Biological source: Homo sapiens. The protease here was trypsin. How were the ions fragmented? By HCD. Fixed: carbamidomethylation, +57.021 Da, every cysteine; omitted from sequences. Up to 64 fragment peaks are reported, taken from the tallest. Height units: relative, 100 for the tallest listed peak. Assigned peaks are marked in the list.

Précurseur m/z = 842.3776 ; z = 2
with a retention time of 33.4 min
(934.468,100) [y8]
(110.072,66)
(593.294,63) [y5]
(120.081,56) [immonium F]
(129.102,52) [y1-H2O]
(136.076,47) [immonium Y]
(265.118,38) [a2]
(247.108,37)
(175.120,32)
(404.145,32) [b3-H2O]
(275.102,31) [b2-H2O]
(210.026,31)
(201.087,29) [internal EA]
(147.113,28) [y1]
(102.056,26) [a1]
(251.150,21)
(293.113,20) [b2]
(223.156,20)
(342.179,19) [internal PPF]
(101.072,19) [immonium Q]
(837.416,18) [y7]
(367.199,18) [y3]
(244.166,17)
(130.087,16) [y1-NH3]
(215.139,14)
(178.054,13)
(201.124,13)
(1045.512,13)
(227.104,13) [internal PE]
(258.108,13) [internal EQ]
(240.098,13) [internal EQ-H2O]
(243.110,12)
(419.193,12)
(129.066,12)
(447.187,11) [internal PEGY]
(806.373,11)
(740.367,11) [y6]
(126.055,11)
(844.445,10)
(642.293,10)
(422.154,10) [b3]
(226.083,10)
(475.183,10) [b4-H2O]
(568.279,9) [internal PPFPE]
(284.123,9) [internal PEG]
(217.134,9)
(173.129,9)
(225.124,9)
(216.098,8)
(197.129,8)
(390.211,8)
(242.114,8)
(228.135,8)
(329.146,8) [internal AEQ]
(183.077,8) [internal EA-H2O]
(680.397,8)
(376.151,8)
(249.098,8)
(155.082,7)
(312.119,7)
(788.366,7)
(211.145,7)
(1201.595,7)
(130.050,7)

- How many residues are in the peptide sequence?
  The peptide has 14 residues.

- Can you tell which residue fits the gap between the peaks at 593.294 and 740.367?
  Measured gap 147.073 versus residue mass 147.068: a match to phenylalanine (F).

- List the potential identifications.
  EYEAEQPPFPEGYK [99%]

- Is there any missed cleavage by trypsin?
  No, none.

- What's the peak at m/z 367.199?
  At m/z 367.199 the ion is y3, which denotes the last 3 residues (GYK), charge 1+.

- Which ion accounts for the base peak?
  The ion y8 gives the peak at m/z 934.468; it corresponds to the last 8 residues (PPFPEGYK), charge 1+.

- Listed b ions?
  b2 and b3.